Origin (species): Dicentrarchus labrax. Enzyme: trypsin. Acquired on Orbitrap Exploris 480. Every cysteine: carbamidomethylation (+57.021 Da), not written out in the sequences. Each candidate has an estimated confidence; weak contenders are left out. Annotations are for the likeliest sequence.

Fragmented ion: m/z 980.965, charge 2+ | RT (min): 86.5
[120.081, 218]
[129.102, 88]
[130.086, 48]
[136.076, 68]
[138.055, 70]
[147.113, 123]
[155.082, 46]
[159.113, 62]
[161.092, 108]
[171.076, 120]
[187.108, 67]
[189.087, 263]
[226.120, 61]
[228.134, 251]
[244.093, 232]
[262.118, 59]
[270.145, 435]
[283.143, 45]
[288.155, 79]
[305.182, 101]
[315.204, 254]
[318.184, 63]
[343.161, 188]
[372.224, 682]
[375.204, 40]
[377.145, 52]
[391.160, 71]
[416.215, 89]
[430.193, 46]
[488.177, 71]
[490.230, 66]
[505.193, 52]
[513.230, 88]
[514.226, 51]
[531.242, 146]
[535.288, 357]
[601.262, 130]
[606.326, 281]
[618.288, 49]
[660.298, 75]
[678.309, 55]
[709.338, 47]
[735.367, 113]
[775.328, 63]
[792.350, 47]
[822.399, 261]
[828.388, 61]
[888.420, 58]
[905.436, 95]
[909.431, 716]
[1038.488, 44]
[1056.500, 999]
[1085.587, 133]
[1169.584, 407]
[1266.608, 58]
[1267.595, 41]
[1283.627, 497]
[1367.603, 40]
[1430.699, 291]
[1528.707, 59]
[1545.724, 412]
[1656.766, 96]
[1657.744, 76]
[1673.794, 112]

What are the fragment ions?
147.113: y1 +K, 315.204: y3 +PA, 372.224: y4 +G, 535.288: y5 +Y, 606.326: y6 +A, 735.367: y7 +E, 822.399: y8 +S, 909.431: y9 +S, 1056.500: y10 +F, 1169.584: y11 +L, 1283.627: y12 +N, 1430.699: y13 +F, 1545.724: y14 +D, 1673.794: y15 +Q, 189.087: b2 +TS, 288.155: b3 +V, 416.215: b4 +Q, 531.242: b5 +D, 678.309: b6 +F, 792.350: b7 +N, 905.436: b8 +L, 129.102: y1-H2O, 130.086: y1-NH3, 1038.488: y10-H2O, 1266.608: y12-NH3, 1528.707: y14-NH3, 1656.766: y15-NH3, 828.388: y15-H2O++, 171.076: b2-H2O, 270.145: b3-H2O, 513.230: b5-H2O, 660.298: b6-H2O, 775.328: b7-NH3, 161.092: a2, 155.082: GP internal, 159.113: SV-CO internal, 187.108: SV internal, 226.120: GPA internal, 228.134: VQ internal, 244.093: QD internal, 262.118: FN internal, 343.161: VQD internal, 375.204: FNL internal, 377.145: DFN internal, 391.160: QDF internal, 430.193: SVQD internal, 490.230: VQDF internal, 120.081: imm F, 136.076: imm Y

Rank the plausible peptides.
* TSVQDFNLFSSEAYGPAK: 99%

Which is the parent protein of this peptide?
Serotransferrin (A0A8C4EL87), residues 320 to 337 (shared; other genes: 5).